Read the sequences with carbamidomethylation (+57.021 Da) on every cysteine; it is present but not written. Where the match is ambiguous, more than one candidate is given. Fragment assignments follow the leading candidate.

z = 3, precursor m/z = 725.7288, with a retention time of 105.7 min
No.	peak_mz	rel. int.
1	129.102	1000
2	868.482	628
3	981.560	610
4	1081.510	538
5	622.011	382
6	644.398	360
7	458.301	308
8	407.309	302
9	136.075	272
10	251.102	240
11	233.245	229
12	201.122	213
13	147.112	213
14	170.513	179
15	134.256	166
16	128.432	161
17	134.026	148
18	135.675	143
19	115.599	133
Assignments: 147.112 y1 +K; 458.301 y4 +PTI; 644.398 y6 +VS; 868.482 y8 +SH; 981.560 y9 +L; 1081.510 b9; 129.102 y1-H2O; 201.122 int LS; 136.075 imm(Y)
Possible peptides: {"KIDYVFADELLSHVSPTIK": "90%"}
Formula: C101H159N23O30 | Monoisotopic mass: 2174.1623 Da | Precursor mass error: +1.0 ppm | Intensity explained: 67% | Bonds covered: 6 of 18 | Protein's organism: Staphylococcus aureus | Residues whose order the peaks leave open: K1-E9, S12-H13, V14-S15, P16-I18

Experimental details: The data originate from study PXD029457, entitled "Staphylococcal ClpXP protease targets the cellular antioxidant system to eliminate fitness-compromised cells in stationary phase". This sample is of Staphylococcus aureus origin. The protease used was trypsin. The measurements were made on Orbitrap Fusion Lumos.